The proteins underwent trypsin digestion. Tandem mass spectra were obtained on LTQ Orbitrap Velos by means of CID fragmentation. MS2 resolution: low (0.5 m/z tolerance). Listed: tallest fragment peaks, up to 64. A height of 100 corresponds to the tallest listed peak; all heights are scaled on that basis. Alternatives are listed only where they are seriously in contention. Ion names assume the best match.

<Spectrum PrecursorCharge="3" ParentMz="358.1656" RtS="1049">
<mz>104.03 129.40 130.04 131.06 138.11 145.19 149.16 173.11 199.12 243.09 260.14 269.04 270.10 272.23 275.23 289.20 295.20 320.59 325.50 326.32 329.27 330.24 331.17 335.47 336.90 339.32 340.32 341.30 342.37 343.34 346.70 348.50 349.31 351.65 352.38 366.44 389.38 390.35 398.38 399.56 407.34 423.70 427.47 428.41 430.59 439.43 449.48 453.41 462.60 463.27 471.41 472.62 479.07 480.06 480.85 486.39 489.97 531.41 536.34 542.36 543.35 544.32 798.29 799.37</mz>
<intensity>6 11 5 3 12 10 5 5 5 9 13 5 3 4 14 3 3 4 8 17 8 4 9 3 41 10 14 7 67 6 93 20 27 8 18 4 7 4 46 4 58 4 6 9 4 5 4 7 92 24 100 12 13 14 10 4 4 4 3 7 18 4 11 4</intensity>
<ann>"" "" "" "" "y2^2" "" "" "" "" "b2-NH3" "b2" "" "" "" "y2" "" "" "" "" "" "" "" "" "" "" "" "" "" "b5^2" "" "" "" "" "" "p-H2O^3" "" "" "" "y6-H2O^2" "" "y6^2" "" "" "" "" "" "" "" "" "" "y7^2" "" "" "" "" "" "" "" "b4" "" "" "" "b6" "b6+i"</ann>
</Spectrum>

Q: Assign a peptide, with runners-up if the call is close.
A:
1. MQEFM[+15.9949]DKK (prob. 99%)

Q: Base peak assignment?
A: m/z 471.41 is identified as y7^2, representing the last 7 residues (QEFMDKK), charge 2+.

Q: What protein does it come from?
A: Proline--tRNA ligase 2 (proS2, Q18CD7), residues 55 to 62.

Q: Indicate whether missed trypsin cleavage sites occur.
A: Yes, 1: after K7.